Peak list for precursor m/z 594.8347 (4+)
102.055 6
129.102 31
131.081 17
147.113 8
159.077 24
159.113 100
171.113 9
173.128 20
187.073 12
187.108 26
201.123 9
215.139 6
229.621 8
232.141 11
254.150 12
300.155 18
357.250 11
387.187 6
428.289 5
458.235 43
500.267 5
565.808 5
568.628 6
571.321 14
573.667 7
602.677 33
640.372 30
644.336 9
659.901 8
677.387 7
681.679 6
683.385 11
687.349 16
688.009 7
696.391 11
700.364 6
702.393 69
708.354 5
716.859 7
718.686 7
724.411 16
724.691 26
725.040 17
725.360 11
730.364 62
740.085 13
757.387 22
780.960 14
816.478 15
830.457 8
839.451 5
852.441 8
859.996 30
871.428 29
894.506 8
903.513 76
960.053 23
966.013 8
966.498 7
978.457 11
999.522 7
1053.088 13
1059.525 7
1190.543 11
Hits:
1. ASLGEISSALEKHFGRHKAPIK [firm]
PTMs: none
Error: +1.0 ppm
Matched intensity: 51%
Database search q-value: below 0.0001
From protein: methylmalonyl-CoA mutase (Amuc_1983, B2UNS8)
Residues: 529-550
Species: Akkermansia muciniphila
Interpreted peaks: 903.513 [y16(2+)], 702.393 [y19(3+)], 602.677 [y16(3+)], 129.102 [y1-H2O], 859.996 [y15(2+)], 640.372 [y17(3+)], 159.077 [b2], 960.053 [y17(2+)], 173.128 [internal SL-CO], 300.155 [internal LGE], 131.081 [a2], 724.411 [y12(2+)], 816.478 [y14(2+)], 780.960 [y13(2+)], 1053.088 [y19(2+)], 740.085 [y20(3+)], 254.150 [b3-H2O], 187.073 [internal GE], 683.385 [y18(3+)], 357.250 [y3], 201.123 [internal SL], 171.113 [internal LG], 966.013 [b18-H2O(2+)], 659.901 [y11(2+)], 147.113 [y1], 894.506 [y16-H2O(2+)], 573.667 [y15(3+)], 102.055 [immonium E], 387.187 [internal SLGE], 428.289 [y4]
Further peaks fit a co-eluting peptide: SVEENLARFQAMKNGEIPEGR, 4+, precursor 594.55. Ions: 187.108 [b2], 232.141 [y2], 458.235 [y4], 571.321 [y5], 700.364 [y6], 757.387 [y7], 871.428 [y8], 999.522 [y9]

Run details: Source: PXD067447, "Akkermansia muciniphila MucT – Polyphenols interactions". The sample was obtained from Akkermansia muciniphila ATCC BAA-835. Experimental condition: strain: MucT (ATCC BAA-835); material: cells; medium: basal medium; treatment: vehicle control; time: 12 h. Proteins were proteolysed with trypsin. Spectra from Orbitrap Exploris 480, fragmentation method HCD.